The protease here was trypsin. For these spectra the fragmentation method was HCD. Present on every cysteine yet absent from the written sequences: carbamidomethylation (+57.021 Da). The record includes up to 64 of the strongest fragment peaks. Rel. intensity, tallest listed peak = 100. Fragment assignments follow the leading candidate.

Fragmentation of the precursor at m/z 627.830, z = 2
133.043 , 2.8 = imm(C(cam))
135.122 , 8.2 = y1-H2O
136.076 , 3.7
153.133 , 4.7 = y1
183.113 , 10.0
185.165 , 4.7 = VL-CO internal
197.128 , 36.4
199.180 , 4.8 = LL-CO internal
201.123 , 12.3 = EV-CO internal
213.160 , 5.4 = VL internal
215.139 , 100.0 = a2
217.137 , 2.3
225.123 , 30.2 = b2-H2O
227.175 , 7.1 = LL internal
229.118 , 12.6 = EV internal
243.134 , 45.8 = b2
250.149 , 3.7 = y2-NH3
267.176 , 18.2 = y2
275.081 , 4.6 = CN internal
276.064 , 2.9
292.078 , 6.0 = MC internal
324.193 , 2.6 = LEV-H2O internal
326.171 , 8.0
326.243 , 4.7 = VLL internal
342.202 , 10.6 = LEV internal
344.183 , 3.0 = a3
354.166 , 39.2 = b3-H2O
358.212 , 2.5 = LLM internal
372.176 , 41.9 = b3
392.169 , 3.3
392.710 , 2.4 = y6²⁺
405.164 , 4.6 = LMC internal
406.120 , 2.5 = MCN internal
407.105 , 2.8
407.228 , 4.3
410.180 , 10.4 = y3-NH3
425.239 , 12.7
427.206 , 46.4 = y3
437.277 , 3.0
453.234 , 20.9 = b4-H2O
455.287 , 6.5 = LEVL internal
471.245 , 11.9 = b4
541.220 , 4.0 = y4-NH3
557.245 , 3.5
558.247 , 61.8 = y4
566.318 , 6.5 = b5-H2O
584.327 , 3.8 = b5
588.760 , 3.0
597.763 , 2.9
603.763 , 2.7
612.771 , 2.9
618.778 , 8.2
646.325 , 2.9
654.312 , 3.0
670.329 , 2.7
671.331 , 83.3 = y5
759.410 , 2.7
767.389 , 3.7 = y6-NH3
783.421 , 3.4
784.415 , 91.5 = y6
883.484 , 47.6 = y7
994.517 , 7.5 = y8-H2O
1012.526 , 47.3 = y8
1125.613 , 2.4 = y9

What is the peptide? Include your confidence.
1. ELEVLLMCNK[Label:13C(6)] (prob. 0.99)